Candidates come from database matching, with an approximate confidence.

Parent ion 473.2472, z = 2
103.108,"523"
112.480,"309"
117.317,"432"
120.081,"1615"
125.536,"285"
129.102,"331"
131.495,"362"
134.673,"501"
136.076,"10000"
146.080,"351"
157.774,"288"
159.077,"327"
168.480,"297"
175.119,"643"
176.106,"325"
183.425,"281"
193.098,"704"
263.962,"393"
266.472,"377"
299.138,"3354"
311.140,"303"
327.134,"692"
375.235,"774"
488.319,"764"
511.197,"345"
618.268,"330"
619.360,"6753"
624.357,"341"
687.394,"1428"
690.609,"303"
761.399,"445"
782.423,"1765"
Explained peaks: 175.12 (y1 +R) | 375.24 (y3 +LS) | 488.32 (y4 +I) | 619.36 (y5 +M) | 782.42 (y6 +Y) | 327.13 (b2 +YY) | 299.14 (a2) | 136.08 (imm(Y))
Call: YYMILSR, firm
Chemical formula: C44H68N10O11S
Mass error: +0.9 ppm
Intensity explained: 69%
Cleavages seen: 5 of 6
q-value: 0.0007
Residues the ladder does not order: L5-S6

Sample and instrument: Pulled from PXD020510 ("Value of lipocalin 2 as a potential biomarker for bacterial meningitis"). The specimen is from Homo sapiens. Conditions of this sample: material: cerebrospinal fluid. The protein sample was treated with trypsin for digestion. Instrument used: Q Exactive HF.